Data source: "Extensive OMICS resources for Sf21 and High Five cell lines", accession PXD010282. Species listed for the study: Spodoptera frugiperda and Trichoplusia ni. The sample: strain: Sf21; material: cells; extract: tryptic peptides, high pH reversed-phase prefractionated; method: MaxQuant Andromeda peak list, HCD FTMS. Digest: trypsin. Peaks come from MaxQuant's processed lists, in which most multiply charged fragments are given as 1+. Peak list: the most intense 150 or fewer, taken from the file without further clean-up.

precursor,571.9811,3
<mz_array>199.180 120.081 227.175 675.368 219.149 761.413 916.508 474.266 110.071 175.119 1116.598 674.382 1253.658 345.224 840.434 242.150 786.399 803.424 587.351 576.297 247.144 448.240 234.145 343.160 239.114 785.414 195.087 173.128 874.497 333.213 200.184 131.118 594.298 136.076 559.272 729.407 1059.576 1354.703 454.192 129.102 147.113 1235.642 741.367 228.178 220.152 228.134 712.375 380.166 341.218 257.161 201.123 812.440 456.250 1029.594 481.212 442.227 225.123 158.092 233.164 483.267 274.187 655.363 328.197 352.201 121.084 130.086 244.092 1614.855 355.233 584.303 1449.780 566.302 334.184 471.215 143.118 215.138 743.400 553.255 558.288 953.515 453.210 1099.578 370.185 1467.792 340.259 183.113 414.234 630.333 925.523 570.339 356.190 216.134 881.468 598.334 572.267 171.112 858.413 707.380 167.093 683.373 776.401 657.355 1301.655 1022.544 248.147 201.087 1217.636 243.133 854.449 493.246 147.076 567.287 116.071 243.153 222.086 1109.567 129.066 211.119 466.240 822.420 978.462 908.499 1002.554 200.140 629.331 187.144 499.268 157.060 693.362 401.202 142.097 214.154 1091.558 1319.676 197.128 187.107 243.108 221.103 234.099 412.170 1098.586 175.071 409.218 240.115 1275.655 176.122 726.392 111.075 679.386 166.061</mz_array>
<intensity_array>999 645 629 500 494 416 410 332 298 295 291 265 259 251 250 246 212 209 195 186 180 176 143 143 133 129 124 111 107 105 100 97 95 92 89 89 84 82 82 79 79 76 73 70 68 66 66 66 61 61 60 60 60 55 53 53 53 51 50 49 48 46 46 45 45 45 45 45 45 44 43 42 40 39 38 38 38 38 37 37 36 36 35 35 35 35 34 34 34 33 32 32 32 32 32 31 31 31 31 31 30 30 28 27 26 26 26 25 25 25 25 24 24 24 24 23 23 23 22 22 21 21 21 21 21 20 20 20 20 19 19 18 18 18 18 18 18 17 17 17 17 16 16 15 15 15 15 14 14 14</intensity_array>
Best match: VFITHGGQLSSLEAVR (99%)
Elemental formula: C76H124N22O23 | Precursor mass error: +0.3 ppm | Matched intensity: 51% | Neutral mass: 1712.921 Da
What each peak is: 175.119 (y1), 274.187 (y2), 345.224 (y3), 474.266 (y4), 587.351 (y5), 674.382 (y6), 761.413 (y7), 874.497 (y8), 1002.554 (y9), 1059.576 (y10), 1116.598 (y11), 1253.658 (y12), 1354.703 (y13), 1467.792 (y14), 1614.855 (y15), 247.144 (b2), 598.334 (b5), 712.375 (b7), 840.434 (b8), 953.515 (b9), 158.092 (y1-NH3), 257.161 (y2-NH3), 328.197 (y3-NH3), 657.355 (y6-NH3), 743.400 (y7-H2O), 1098.586 (y11-H2O), 1099.578 (y11-NH3), 1235.642 (y12-H2O), 1449.780 (y14-H2O), 822.420 (b8-H2O), 1022.544 (b10-H2O), 1109.567 (b11-H2O), 219.149 (a2), 570.339 (a5), 812.440 (a8), 925.523 (a9), 566.302 (prec-NH3(3+)), 143.118 (internal AV-CO), 147.076 (internal SS-CO), 157.060 (internal SS-H2O), 167.093 (internal HG-CO), 171.112 (internal AV), 173.128 (internal LS-CO), 175.071 (internal SS), 183.113 (internal LS-H2O), 187.144 (internal IT-CO), 195.087 (internal HG), 197.128 (internal IT-H2O), 201.087 (internal EA), 201.123 (internal LS), 211.119 (internal TH-CO), 214.154 (internal QL-CO), 215.138 (internal IT), 221.103 (internal TH-H2O), 225.123 (internal LE-H2O), 239.114 (internal TH), 242.150 (internal QL), 243.108 (internal GGQ), 243.133 (internal LE), 356.190 (internal GGQL), 380.166 (internal HGGQ), 401.202 (internal SLEA), 409.218 (internal ITHG), 499.268 (internal FITH), 110.071 (imm H), 120.081 (imm F), 111.075 (imm H iso1), 121.084 (imm F iso1), 176.122 (y1 iso1), 220.152 (a2 iso1), 240.115 (internal TH iso1), 243.153 (internal QL iso1), 248.147 (b2 iso1)